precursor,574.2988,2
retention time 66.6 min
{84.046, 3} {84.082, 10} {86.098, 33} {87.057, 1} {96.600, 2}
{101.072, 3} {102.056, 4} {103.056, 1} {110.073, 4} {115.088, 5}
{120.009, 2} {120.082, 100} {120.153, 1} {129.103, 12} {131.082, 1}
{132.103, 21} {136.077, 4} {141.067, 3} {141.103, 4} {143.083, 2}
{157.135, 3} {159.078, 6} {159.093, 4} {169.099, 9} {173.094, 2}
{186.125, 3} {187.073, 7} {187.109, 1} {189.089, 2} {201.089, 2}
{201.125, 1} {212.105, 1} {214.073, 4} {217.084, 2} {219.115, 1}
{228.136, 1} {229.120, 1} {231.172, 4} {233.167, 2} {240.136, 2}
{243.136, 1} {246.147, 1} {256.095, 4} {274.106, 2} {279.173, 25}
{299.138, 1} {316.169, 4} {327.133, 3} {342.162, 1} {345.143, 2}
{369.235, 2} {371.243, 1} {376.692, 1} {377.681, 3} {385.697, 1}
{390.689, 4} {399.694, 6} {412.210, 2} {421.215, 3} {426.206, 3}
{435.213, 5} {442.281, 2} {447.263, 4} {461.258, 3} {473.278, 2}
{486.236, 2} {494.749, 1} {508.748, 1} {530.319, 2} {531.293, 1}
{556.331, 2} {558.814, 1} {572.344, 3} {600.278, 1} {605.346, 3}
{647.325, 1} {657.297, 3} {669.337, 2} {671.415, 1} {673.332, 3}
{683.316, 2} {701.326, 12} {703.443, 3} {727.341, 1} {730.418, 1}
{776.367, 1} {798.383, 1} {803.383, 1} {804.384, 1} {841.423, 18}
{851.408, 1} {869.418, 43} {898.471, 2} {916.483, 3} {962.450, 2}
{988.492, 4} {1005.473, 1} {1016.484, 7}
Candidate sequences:
#1 AEERGGTPAFL: confident, 99%
Calculated monoisotopic mass: 1146.5669 Da; Mass error: +14.0 ppm; Matched intensity: 68%; Bonds covered: 7 of 10; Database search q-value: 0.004; Taxon: Homo sapiens; Precursor neutral mass: 1146.583 Da; Stretches of unproven order: A1-E2, E3-R4
Ions assigned:
- imm(E-H2O), 84.046
- imm(L/I), 86.098
- imm(E), 102.056
- imm(F), 120.082
- internal-GT-CO, 131.082
- y1+, 132.103
- internal-GT-H2O, 141.067
- internal-PA-CO, 141.103
- internal-GT, 159.078
- internal-PA, 169.099
- a2+, 173.094
- b2+, 201.089
- internal-AF, 219.115
- y2+, 279.173
- internal-PAF, 316.169
- b7-H2O++, 342.162
- b8-H2O++, 390.689
- b8++, 399.694
- b9-H2O++, 426.206
- b9++, 435.213
- y4+, 447.263
- b4+, 486.236
- b10++, 508.748
- b6+, 600.278
- a7+, 673.332
- b7-H2O+, 683.316
- b7+, 701.326
- b8+, 798.383
- a9+, 841.423
- b9-H2O+, 851.408
- b9+, 869.418
- a10+, 988.492
- b10+, 1016.484

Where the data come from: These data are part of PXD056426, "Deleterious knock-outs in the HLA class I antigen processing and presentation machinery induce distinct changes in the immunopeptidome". Derived from Homo sapiens. Sample details: strain: HAP1; material: cultured cells; extract: HLA class I immunopeptides (W6/32 immunoprecipitation). Sample preparation did not include digestion with a protease. These are HCD spectra acquired on Q Exactive HF.